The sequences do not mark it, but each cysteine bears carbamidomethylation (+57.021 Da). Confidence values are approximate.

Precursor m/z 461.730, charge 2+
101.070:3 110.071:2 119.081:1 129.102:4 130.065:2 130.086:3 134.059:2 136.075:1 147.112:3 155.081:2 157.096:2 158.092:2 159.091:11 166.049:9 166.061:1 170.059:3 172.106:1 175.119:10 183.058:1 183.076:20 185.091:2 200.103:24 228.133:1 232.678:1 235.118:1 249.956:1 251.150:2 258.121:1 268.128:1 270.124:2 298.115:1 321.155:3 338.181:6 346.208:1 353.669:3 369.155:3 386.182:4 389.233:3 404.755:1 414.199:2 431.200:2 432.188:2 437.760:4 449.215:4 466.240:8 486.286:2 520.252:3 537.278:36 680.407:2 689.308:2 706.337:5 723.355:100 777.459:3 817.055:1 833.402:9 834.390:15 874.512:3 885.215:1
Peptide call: AQWAQYR
ID confidence: very high
Share of listed intensity explained: 74%; Bond coverage: 5 of 6; Observed mass: 921.445 Da; Order not shown by the fragments: A1-Q2
Marked peaks: [(101.07, "immonium Q"), (136.08, "immonium Y"), (158.09, "y1-NH3"), (159.09, "immonium W"), (172.11, "a2"), (175.12, "y1"), (183.08, "b2-NH3"), (200.10, "b2"), (258.12, "internal-WA"), (321.16, "y2-NH3"), (338.18, "y2"), (353.67, "y5-NH3^2+"), (369.16, "b3-NH3"), (386.18, "b3"), (449.22, "y3-NH3"), (466.24, "y3"), (520.25, "y4-NH3"), (537.28, "y4"), (723.36, "y5"), (834.39, "y6-NH3")]

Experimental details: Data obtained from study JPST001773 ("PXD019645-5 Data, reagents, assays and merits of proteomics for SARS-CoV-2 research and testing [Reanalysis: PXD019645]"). The protein sample was treated with trypsin for digestion. Recorded on Orbitrap Fusion Lumos.